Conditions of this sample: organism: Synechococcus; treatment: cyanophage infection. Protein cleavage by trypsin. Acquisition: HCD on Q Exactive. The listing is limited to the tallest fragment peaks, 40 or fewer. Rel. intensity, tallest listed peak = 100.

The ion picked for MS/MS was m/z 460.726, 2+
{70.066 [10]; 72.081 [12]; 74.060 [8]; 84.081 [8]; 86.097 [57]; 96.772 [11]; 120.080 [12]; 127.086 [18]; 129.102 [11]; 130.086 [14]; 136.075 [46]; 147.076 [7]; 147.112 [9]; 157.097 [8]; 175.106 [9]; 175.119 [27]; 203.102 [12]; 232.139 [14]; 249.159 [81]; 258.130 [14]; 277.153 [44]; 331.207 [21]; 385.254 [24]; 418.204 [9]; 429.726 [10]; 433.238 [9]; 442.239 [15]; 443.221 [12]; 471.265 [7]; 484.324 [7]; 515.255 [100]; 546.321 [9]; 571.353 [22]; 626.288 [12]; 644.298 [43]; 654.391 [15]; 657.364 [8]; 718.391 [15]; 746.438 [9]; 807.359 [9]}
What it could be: {"LYEPGEGR": "99%"}
Modifications: none; Molecular formula: C40H61N11O14; Calculated monoisotopic mass: 919.4399 Da; Share of listed intensity explained: 59%; Cleavages seen: 6 of 7; Neutral mass: 919.437 Da; Residues the ladder does not order: G5-E6
Peak annotations:
  175.119 y1
  232.139 y2
  418.204 y4
  515.255 y5
  258.130 y5²⁺
  644.298 y6
  807.359 y7
  277.153 b2
  626.288 y6-H2O
  249.159 a2
  70.066 imm(P)
  86.097 imm(L/I)
  136.075 imm(Y)
Likely interfering peptide: TTM(ox)SVPLR (2+), giving b2 203.102, y3 385.254, y4 484.324, y5 571.353, y6 718.391